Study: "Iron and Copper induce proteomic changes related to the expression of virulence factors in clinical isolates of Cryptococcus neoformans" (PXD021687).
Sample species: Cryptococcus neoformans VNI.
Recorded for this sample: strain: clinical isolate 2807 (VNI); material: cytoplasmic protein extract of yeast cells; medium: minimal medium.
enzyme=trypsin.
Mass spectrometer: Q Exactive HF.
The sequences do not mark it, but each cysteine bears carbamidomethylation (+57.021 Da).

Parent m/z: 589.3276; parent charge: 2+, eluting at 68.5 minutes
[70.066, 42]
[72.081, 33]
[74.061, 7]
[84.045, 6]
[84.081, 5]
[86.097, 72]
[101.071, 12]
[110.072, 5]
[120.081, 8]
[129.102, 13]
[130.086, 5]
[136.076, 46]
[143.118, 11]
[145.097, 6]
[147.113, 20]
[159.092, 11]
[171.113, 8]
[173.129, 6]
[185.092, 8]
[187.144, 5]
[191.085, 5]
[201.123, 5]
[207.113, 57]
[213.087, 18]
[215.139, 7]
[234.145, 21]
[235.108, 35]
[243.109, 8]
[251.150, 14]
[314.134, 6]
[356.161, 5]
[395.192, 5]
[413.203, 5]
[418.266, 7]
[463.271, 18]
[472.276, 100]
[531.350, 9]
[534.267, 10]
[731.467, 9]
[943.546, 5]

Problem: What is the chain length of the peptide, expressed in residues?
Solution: 11 residues.

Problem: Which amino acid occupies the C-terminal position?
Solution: It is lysine (K).

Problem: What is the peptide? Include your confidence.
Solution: YAPDTVIGTIK
Match confidence: 99%
Other candidates: none close

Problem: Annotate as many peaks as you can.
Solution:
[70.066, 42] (imm(P))
[72.081, 33] (imm(V))
[74.061, 7] (imm(T))
[84.045, 6] (none)
[84.081, 5] (imm(K-NH3))
[86.097, 72] (imm(L/I))
[101.071, 12] (none)
[110.072, 5] (none)
[120.081, 8] (none)
[129.102, 13] (y1-H2O)
[130.086, 5] (y1-NH3)
[136.076, 46] (imm(Y))
[143.118, 11] (internal-IG-CO)
[145.097, 6] (none)
[147.113, 20] (y1)
[159.092, 11] (none)
[171.113, 8] (internal-IG)
[173.129, 6] (internal-TV-CO)
[185.092, 8] (internal-PD-CO)
[187.144, 5] (internal-TI-CO)
[191.085, 5] (none)
[201.123, 5] (internal-TV)
[207.113, 57] (a2)
[213.087, 18] (internal-PD)
[215.139, 7] (internal-TI)
[234.145, 21] (none)
[235.108, 35] (b2)
[243.109, 8] (none)
[251.150, 14] (none)
[314.134, 6] (internal-PDT)
[356.161, 5] (none)
[395.192, 5] (none)
[413.203, 5] (internal-PDTV)
[418.266, 7] (y4)
[463.271, 18] (y9-H2O^2)
[472.276, 100] (y9^2)
[531.350, 9] (y5)
[534.267, 10] (none)
[731.467, 9] (y7)
[943.546, 5] (y9)

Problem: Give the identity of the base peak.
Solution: The ion y9^2 accounts for m/z 472.276: the last 9 residues (PDTVIGTIK), charge 2+.

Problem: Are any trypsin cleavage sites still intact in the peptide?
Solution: No.

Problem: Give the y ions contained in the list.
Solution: y1, y4, y5, y7 and y9.

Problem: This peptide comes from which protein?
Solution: fumarate reductase (NADH) (CNAG_07862, J9VYC0), residues 626 to 636.